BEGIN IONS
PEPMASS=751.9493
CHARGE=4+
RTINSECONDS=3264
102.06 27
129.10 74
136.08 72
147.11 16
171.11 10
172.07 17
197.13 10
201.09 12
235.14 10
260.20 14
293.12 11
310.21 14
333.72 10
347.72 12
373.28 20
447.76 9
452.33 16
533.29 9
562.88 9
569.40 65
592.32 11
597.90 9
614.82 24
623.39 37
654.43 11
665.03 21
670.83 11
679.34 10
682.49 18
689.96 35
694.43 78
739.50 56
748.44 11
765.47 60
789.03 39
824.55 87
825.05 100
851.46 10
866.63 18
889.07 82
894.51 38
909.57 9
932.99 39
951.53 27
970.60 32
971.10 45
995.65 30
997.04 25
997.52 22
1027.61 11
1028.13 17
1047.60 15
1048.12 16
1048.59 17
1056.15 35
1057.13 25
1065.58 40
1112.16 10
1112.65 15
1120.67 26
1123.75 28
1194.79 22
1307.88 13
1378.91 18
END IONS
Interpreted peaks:
147.11  y1 +K
260.20  y2 +L
373.28  y3 +I
569.40  y5 +PV
682.49  y6 +L
995.65  y9 +ELA
1123.75  y10 +K
1194.79  y11 +A
597.90  y11^2+
1307.88  y12 +L
1378.91  y13 +A
689.96  y13^2+
739.50  y14^2+ +V
789.03  y15^2+ +V
824.55  y16^2+ +A
889.07  y17^2+ +E
970.60  y18^2+ +Y
1027.61  y19^2+ +N
1056.15  y20^2+ +G
1120.67  y21^2+ +E
452.33  b4
623.39  b6 +GN
694.43  b7 +A
347.72  b7^2+
765.47  b8 +A
894.51  b9 +E
447.76  b9^2+
951.53  b10 +G
1065.58  b11 +N
533.29  b11^2+
614.82  b12^2+ +Y
679.34  b13^2+ +E
129.10  y1-H2O
1112.16  y21-NH3^2+
748.44  b8-NH3
670.83  b13-NH3^2+
932.99  b19-NH3^2+
997.04  b20-NH3^2+
171.11  int(LG)
172.07  int(GN)
197.13  int(PV)
201.09  int(AE)
293.12  int(YE)
310.21  int(LPV)
102.06  E immonium
136.08  Y immonium
825.05  y16^2+ isotope
971.10  y18^2+ isotope
Candidates:
1. KPLLGNAAEGNYEAVVALAKELALPVILK (99%)
Elemental formula: C139H234N34O39
Calculated monoisotopic mass: 3003.7372 Da
Mass error: +10.3 ppm
Explained intensity: 86%
Protein: CO dehydrogenase/acetyl-CoA synthase delta subunit, TIM barrel (DEACI_1303, A0A8S0VXF1)
Residues: 176-204
Neutral mass: 3003.768 Da

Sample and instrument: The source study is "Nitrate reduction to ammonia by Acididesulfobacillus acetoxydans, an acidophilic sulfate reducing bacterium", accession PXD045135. Sample: Acididesulfobacillus acetoxydans. Acididesulfobacillus acetoxydans, an acidophilic sulfate reducer, was grown with nitrate or sulfate as electron acceptor to find enzymes of dissimilatory nitrate reduction to ammonium. Comparative proteomics of four biological replicates per condition was performed. Experimental condition: strain: DSM 29876; material: cells; medium: anoxic basal medium with glycerol and yeast extract; time: mid-exponential phase; treatment: sulfate as electron acceptor (20 mM sulfate). The proteins had been digested by trypsin. Measured on Orbitrap Exploris 480 (HCD).